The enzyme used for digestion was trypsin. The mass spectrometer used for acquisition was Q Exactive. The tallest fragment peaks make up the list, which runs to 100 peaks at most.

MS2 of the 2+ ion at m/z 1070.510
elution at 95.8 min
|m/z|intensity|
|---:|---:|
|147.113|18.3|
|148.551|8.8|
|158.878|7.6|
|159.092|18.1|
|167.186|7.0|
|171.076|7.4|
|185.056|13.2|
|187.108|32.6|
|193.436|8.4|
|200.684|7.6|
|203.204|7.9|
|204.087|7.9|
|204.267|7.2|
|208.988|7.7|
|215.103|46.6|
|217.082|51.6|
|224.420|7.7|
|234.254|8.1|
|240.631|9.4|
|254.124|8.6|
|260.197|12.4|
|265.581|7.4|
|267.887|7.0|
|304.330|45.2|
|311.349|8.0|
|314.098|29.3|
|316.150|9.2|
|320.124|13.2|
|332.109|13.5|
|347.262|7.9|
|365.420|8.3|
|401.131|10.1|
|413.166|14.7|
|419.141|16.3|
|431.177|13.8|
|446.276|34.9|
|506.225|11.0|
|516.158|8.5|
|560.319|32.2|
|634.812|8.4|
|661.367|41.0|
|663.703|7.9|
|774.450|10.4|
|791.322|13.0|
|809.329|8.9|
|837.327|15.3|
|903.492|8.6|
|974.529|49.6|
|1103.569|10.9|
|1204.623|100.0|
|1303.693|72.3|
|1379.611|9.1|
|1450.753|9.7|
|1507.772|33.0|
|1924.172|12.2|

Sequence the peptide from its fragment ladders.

In neutral form, the 2+ precursor at m/z 1070.510 has a mass of 2139.005 Da.

From a start of water plus a proton (19.018), the y ions read from the C-terminal end:
y1 147.113: +128.095 = K
y2 260.197: +113.084 = L/I
y3 446.276: +186.079 = W
y4 560.319: +114.043 = N
y5 661.367: +101.048 = T
y6 774.450: +113.083 = L/I
y7 903.492: +129.042 = E
y8 974.529: +71.037 = A
y9 1103.569: +129.040 = E
y10 1204.623: +101.054 = T
y11 1303.693: +99.070 = V
y12 1450.753: +147.060 = F
y13 1507.772: +57.019 = G
MH+ minus the last y ion: 632.24 = residues not identified by this step

With a proton (1.007) as the starting point, the b ladder from the N-terminus reads:
b2 215.103: +214.096 = a gap consistent with D + V
b3 316.150: +101.047 = T
b4 431.177: +115.027 = D
b? 837.327: +406.150 = residues not identified by this step

Between the cleavages of b 431.177 and y 1507.772, by the precursor mass: 202.07 = a gap consistent with A + M, or D + S

The steps fix [214.096]TD[202.07]GFVTEAELTNWLK, where a mass stands for residues that they leave open. Any L could be I.

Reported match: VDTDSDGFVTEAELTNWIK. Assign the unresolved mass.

VD accounts for the 214.096 gap (calc. 214.095).
SD accounts for the 202.07 gap (calc. 202.059).
The peptide's calculated mass is 2139.001 Da.

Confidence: 0.99
Fragment annotation:
- y1, 147.113
- immonium W, 159.092
- a2, 187.108
- b2, 215.103
- internal DT, 217.082
- y2, 260.197
- internal DTD-H2O, 314.098
- b3, 316.150
- internal DGF, 320.124
- internal DTD, 332.109
- b4-H2O, 413.166
- internal DTDS, 419.141
- b4, 431.177
- y3, 446.276
- y4, 560.319
- y5, 661.367
- y6, 774.450
- a8, 809.329
- b8, 837.327
- y7, 903.492
- y8, 974.529
- y9, 1103.569
- y10, 1204.623
- y11, 1303.693
- y12, 1450.753
- y13, 1507.772